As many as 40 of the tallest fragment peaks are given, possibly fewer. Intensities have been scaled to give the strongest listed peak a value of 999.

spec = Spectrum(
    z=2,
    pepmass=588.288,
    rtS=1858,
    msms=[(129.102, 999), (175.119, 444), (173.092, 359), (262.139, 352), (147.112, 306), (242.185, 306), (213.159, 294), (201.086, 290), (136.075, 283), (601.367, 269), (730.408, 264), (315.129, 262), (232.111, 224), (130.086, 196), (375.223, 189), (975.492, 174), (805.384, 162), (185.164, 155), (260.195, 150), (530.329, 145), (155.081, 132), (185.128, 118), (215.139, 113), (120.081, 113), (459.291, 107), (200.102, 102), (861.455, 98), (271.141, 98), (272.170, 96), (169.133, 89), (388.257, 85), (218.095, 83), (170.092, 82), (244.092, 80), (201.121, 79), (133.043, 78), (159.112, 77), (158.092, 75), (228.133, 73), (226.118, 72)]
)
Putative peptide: AENMEAAAQLK [99%]
Molecular formula: C48H82N14O18S; Monoisotopic mass: 1174.5652 Da; Share of listed intensity explained: 54%; Cleavages seen: 9 of 10
Peak identities:
129.102	y1-H2O+
173.092	a2+
147.112	y1+
242.185	y2-H2O+
201.086	b2+
601.367	y6+
730.408	y7+
315.129	b3+
130.086	y1-NH3+
975.492	y9+
260.195	y2+
530.329	y5+
459.291	y4+
861.455	y8+
271.141	int AAQ
388.257	y3+

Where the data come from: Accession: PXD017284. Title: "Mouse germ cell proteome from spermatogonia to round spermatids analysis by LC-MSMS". Sample: Mus musculus. Sample details: material: male germ cells; time: round spermatids; fraction: fraction 1. Enzyme used for proteolysis: trypsin. Mass spectrometer: Q Exactive HF. Fragmentation method: HCD.